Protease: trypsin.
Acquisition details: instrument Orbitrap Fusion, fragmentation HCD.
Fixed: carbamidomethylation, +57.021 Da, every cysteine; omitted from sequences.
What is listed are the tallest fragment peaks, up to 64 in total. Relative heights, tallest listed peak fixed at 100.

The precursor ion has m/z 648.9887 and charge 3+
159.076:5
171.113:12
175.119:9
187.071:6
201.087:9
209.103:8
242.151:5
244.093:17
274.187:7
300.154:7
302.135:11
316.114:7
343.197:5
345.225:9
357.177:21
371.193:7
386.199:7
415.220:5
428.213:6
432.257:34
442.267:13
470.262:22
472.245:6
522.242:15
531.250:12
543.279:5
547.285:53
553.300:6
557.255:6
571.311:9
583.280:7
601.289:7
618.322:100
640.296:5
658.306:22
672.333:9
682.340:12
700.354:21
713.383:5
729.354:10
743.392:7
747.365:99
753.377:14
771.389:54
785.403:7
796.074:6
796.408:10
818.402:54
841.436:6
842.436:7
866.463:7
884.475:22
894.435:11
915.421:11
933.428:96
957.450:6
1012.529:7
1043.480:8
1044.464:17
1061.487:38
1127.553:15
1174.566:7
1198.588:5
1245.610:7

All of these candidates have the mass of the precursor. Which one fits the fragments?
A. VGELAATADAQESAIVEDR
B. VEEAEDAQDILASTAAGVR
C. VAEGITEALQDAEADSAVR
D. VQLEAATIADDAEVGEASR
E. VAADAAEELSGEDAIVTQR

The peptide is VAEGITEALQDAEADSAVR (C). Number of matched b and y ions: 3 for A, 2 for B, 24 for C, 10 for D and 6 for E.

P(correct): 99%
Fragment assignments:
m/z 159.08: internal SA
m/z 171.11: b2
m/z 175.12: y1
m/z 187.07: internal EG
m/z 201.09: internal AE
m/z 242.15: internal LQ
m/z 244.09: internal QD
m/z 274.19: y2
m/z 300.15: b3
m/z 302.14: internal TEA
m/z 316.11: internal DAE
m/z 345.23: y3
m/z 357.18: b4
m/z 371.19: internal AEGI
m/z 415.22: internal ITEA
m/z 428.21: internal ALQD
m/z 432.26: y4
m/z 442.27: a5
m/z 470.26: b5
m/z 522.24: y10-H2O²⁺
m/z 531.25: y10²⁺
m/z 547.29: y5
m/z 553.30: b6-H2O
m/z 571.31: b6
m/z 601.29: y6-NH3
m/z 618.32: y6
m/z 682.34: b7-H2O
m/z 700.35: b7
m/z 729.35: y7-H2O
m/z 743.39: a8
m/z 747.37: y7
m/z 753.38: b8-H2O
m/z 771.39: b8
m/z 818.40: y8
m/z 866.46: b9-H2O
m/z 884.48: b9
m/z 915.42: y9-H2O
m/z 933.43: y9
m/z 1012.53: b10
m/z 1043.48: y10-H2O
m/z 1044.46: y10-NH3
m/z 1061.49: y10
m/z 1127.55: b11
m/z 1174.57: y11
m/z 1198.59: b12
m/z 1245.61: y12